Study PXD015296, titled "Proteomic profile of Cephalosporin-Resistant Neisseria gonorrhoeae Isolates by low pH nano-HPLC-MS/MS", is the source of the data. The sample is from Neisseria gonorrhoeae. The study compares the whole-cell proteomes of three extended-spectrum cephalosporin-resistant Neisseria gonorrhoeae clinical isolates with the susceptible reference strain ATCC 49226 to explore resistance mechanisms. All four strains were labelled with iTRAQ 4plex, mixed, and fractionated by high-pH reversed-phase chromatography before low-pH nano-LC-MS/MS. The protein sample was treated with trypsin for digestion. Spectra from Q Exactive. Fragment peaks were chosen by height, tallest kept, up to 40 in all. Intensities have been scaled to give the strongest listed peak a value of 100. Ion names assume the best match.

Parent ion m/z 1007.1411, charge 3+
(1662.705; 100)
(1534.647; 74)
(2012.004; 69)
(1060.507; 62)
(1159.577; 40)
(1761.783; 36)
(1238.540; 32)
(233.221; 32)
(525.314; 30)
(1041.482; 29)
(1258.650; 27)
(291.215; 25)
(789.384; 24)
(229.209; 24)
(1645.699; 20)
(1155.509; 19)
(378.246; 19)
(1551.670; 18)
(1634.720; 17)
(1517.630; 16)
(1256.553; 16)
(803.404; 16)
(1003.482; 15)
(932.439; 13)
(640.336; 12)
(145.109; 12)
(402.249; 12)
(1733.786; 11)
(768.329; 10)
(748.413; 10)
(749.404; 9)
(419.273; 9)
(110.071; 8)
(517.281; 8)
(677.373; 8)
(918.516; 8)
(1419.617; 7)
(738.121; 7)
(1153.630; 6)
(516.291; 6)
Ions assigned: 291.215 y1 +K[iTRAQ4plex]; 378.246 y2 +S; 525.314 y3 +F; 640.336 y4 +D; 803.404 y5 +Y; 932.439 y6 +E; 1003.482 y7 +A; 1060.507 y8 +G; 1159.577 y9 +V; 1258.650 y10 +V; 402.249 b3 +[iTRAQ4plex]-GTV; 516.291 b4 +N; 789.384 b7 +SAD; 1041.482 b9 +HD; 1155.509 b10 +N; 1256.553 b11 +T; 1419.617 b12 +Y; 1534.647 b13 +D; 1662.705 b14 +Q; 1761.783 b15 +V; 1238.540 b11-H2O; 1517.630 b13-NH3; 1645.699 b14-NH3; 1634.720 a14; 1733.786 a15; 110.071 imm. H; 145.109 intact tag
Candidate: [iTRAQ4plex]-GTVNSADHDNTYDQVVVGAEYDFSK[iTRAQ4plex]
Probability correct: 0.80
Alternatives: [iTRAQ4plex]-GTVDSANHDNTYDQVVVGAEYDFSK[iTRAQ4plex] (prob. 0.20)
Observed mass: 3018.401 Da